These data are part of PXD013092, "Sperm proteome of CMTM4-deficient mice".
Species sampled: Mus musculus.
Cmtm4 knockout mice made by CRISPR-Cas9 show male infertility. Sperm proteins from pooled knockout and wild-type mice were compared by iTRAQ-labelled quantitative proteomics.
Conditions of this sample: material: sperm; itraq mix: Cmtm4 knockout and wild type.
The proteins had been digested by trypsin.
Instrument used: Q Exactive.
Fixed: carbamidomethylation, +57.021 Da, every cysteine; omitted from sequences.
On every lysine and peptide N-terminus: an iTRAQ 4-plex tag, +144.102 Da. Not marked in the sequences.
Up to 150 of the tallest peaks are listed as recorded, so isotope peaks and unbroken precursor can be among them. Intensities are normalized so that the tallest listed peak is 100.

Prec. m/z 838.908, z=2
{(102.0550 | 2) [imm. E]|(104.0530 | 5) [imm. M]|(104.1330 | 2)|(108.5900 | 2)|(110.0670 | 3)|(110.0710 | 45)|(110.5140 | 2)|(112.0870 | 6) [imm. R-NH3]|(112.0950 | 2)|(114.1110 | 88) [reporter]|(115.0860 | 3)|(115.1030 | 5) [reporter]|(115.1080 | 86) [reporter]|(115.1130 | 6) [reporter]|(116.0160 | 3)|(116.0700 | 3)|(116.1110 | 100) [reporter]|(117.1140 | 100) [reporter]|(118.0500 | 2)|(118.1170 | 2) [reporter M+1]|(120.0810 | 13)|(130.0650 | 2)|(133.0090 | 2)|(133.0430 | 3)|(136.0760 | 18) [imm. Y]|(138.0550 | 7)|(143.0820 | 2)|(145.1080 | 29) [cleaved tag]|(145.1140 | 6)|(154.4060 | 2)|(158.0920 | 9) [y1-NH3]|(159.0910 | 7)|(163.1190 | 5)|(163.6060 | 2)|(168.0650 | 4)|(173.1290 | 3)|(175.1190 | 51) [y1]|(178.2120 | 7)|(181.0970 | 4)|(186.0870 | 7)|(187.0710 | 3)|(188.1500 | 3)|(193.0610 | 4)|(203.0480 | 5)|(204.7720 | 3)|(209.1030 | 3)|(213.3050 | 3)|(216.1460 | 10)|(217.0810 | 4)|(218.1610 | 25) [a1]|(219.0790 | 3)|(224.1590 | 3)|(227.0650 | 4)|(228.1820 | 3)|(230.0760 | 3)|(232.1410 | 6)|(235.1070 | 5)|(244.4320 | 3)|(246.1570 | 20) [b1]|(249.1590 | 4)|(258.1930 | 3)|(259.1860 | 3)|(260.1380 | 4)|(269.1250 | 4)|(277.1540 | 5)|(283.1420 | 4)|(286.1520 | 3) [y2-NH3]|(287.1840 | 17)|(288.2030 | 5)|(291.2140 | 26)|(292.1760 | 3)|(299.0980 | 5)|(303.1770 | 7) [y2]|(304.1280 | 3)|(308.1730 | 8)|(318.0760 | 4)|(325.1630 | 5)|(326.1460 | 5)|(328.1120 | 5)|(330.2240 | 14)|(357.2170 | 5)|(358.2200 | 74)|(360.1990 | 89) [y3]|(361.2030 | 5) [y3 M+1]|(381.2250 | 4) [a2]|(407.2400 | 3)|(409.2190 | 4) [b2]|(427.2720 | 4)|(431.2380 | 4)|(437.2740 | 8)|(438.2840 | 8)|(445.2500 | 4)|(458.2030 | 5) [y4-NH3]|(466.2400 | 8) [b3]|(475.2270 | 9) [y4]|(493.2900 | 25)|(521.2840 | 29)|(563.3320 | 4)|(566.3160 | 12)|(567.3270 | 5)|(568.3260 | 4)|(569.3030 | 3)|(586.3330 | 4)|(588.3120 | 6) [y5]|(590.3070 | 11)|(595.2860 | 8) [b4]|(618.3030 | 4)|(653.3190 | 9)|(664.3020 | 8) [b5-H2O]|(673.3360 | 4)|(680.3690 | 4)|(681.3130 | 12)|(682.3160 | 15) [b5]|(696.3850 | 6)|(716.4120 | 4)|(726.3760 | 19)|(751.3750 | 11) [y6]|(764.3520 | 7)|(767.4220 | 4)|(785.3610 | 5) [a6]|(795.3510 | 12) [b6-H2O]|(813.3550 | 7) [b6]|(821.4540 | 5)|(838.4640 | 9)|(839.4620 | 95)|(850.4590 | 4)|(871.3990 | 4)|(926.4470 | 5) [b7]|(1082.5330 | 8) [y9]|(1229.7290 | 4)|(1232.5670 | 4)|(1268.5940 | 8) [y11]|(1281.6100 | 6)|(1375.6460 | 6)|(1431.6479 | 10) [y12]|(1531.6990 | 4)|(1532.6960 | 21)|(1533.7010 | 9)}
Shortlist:
#1 TYGESMLYLDGQR (0.99)
Modifications: only the fixed ones; Calculated monoisotopic mass: 1675.7998 Da; Matched intensity: 50%; Observed mass: 1675.801 Da; Residues whose order the peaks leave open: none